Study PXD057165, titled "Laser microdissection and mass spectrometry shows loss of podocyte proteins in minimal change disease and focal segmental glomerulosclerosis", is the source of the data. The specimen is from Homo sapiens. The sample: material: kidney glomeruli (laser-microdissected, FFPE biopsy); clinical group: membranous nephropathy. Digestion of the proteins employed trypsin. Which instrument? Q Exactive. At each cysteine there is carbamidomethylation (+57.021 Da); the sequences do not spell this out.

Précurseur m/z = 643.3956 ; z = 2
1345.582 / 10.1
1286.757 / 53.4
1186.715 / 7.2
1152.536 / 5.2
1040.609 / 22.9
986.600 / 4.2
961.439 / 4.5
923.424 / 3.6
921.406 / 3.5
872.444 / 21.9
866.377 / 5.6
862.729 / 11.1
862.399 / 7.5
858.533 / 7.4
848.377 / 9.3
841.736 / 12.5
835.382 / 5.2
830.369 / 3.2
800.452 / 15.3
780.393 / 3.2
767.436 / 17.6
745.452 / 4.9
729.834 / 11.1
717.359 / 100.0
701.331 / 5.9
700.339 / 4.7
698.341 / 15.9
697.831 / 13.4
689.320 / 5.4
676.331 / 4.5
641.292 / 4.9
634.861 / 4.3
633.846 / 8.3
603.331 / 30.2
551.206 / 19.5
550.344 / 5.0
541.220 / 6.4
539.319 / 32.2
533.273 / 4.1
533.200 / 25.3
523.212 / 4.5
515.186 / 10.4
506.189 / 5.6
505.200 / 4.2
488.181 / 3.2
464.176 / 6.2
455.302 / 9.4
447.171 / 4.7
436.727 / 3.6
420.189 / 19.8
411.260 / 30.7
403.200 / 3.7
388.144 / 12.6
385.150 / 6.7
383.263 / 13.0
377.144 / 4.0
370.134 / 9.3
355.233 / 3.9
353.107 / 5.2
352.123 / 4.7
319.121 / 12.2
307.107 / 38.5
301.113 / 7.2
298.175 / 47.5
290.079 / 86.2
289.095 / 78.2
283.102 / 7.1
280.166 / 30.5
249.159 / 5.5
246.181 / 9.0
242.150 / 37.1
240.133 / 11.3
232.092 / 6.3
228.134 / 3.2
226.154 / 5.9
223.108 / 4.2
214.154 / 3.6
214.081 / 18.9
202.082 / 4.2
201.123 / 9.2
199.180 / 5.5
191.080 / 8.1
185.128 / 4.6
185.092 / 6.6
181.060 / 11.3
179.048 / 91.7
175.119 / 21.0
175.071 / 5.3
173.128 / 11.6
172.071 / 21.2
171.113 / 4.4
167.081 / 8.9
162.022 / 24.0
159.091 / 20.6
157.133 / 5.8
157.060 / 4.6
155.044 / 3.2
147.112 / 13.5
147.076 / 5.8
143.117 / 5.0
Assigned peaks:
147.112  y1 +K
246.181  y2 +V
745.452  y6
858.533  y7 +L
986.600  y8 +Q
550.344  y9++ +L
1186.715  y10 +S
1040.609  b9
Possible peptides: {"VSLQLLRTEVK": 0.90}
Mods: none; Theoretical neutral mass: 1284.7765 Da; Precursor mass error: +0.1 ppm; Share of listed intensity explained: 5%; Backbone bonds with an ion: 7 of 10; Residues the ladder does not order: L6-E9